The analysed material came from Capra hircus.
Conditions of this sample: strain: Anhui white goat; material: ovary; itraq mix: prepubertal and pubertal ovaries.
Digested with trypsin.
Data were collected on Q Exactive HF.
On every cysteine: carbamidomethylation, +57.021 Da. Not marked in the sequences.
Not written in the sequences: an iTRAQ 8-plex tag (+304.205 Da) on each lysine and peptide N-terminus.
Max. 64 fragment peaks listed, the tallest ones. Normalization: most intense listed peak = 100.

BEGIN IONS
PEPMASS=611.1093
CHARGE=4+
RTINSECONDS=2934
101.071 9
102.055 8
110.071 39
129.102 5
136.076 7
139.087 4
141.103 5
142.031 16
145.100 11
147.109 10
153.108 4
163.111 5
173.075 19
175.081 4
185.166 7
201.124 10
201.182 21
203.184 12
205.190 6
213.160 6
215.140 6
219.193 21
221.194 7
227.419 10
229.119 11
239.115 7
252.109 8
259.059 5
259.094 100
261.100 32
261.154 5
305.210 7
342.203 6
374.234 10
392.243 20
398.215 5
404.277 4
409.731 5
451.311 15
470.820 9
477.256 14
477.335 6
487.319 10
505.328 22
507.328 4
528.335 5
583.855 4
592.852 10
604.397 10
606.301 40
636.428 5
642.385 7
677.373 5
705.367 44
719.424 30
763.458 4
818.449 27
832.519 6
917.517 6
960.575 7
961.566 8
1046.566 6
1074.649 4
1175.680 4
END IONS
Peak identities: 451.311 = y1+ +K | 470.820 = y3++ +GK | 477.256 = b2+ +GD | 606.301 = b3+ +E | 705.367 = b4+ +V | 818.449 = b5+ +I | 917.517 = b6+ +V | 1046.566 = b7+ +E | 677.373 = a4+ | 102.055 = immonium E | 305.210 = tag ion
Possible identities:
1. GDEVIVELVENGKK: 0.99
Mods: only the fixed ones
Explained intensity: 23%
Bonds covered: 8 of 13
Neutral mass: 2440.408 Da
Order taken from the database: G1-D2, L8-N11, G12-K13